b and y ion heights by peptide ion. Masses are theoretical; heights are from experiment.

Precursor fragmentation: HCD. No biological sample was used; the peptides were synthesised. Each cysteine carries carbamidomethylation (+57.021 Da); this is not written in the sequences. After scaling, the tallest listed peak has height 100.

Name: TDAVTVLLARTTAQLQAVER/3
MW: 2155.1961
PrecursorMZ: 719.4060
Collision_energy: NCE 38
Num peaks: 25
175.119 21 y1
217.082 70 b2
288.119 60 b3
304.162 3 y2
387.187 7 b4
403.230 1 y3
474.267 7 y4
488.235 2 b5
602.326 7 y5
636.855 5 y11 2+
672.373 14 y12 2+
715.410 9 y6
728.915 25 y13 2+
785.457 52 y14 2+
834.991 32 y15 2+
843.468 7 y7
877.494 5 b17 2+
885.515 100 y16 2+
914.505 8 y8
927.028 1 b18 2+
935.049 26 y17 2+
970.568 25 y18 2+
1015.553 5 y9
1028.081 6 y19 2+
1116.601 9 y10

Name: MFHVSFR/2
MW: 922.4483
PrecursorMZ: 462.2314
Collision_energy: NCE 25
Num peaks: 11
175.119 2 y1
279.116 4 b2
322.187 2 y2
323.177 100 y5 2+
396.711 23 y6 2+
409.219 19 y3
416.175 18 b3
508.288 31 y4
515.244 3 b4
645.347 34 y5
792.415 9 y6

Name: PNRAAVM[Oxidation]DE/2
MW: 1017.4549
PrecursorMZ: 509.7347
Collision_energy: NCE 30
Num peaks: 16
148.060 23 y1
212.103 8 b2
255.643 8 b5 2+
263.087 56 y2
305.177 24 b6 2+
368.204 10 b3
378.695 56 b7 2+
410.123 37 y3
436.208 95 b8 2+
439.241 10 b4
509.191 3 y4
510.278 44 b5
609.347 100 b6
756.382 57 b7
871.409 19 b8
921.409 19 y8

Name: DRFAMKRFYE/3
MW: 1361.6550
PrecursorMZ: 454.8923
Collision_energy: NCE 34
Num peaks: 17
148.060 100 y1
272.135 24 b2
311.124 12 y2
371.698 5 y5 2+
419.204 41 b3
437.218 10 y6 2+
453.242 51 b7 2+
472.737 5 y7 2+
490.241 73 b4
526.777 22 b8 2+
546.271 5 y8 2+
608.308 32 b9 2+
614.293 27 y4
621.281 17 b5
742.388 34 y5
749.376 5 b6
873.429 10 y6

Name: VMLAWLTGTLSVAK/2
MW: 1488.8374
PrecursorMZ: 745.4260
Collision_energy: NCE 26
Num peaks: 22
147.113 4 y1
218.150 10 y2
231.116 61 b2
317.218 4 y3
344.200 52 b3
404.250 12 y4
415.237 36 b4
517.334 6 y5
538.311 8 y10 2+
601.317 25 b5
618.382 8 y6
630.372 4 y12 2+
675.404 49 y7
695.892 3 y13 2+
714.401 16 b6
776.451 99 y8
815.448 4 b7
889.535 100 y9
1075.615 93 y10
1146.652 52 y11
1259.736 34 y12
1390.776 1 y13

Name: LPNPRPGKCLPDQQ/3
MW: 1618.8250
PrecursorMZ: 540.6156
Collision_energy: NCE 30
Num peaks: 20
147.076 66 y1
211.144 14 b2
275.135 11 y2
325.187 6 b3
487.215 21 y4
510.774 17 b9 2+
567.316 9 b10 2+
578.341 4 b5
599.803 2 y10 2+
600.299 4 y5
615.842 2 b11 2+
648.330 76 y11 2+
673.356 20 b12 2+
705.351 66 y12 2+
737.385 20 b13 2+
753.878 100 y13 2+
1020.541 7 b9
1042.499 3 y9
1133.625 1 b10
1295.652 1 y11

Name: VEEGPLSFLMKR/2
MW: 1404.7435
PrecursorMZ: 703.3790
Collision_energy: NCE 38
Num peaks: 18
175.119 74 y1
229.118 89 b2
303.214 8 y2
358.161 8 b3
391.223 5 y6 2+
434.254 33 y3
496.292 8 y8 2+
524.802 17 y9 2+
547.338 25 y4
616.323 8 b11 2+
653.845 6 y11 2+
694.407 46 y5
781.439 100 y6
894.523 26 y7
991.576 57 y8
1048.597 73 y9
1177.640 55 y10
1306.682 10 y11